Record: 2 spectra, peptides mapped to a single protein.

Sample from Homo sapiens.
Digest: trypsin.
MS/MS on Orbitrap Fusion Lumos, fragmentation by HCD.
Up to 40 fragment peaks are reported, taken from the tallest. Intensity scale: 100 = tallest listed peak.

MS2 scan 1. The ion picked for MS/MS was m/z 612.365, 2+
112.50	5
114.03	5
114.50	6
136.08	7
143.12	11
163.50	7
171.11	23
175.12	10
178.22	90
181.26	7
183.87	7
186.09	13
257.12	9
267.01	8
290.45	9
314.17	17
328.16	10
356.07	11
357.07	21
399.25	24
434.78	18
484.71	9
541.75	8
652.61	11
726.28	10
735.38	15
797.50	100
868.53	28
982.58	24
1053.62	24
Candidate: VAANAPK(gg)GILR 0.99
Labelled peaks: y6 (797.50) | y7 (868.53) | y8 (982.58) | y6^2 (399.25) | y9 (1053.62) | b2 (171.11) | y7^2 (434.78) | internal-AN (186.09) | a2 (143.12) | y1 (175.12) | internal-AANA (328.16) | internal-AAN (257.12)

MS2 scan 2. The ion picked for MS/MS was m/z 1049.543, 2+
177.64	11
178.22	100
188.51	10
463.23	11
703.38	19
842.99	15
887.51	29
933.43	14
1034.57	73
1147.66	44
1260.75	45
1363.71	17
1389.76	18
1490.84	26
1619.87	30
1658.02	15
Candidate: ESYVETELIFALAK(gg)TNR 0.99
Labelled peaks: y8 (1034.57) | y10 (1260.75) | y9 (1147.66) | y13 (1619.87) | y7 (887.51) | y12 (1490.84) | y5 (703.38) | b8-H2O (933.43)

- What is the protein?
  Clathrin heavy chain 1 (CLTC, Q00610).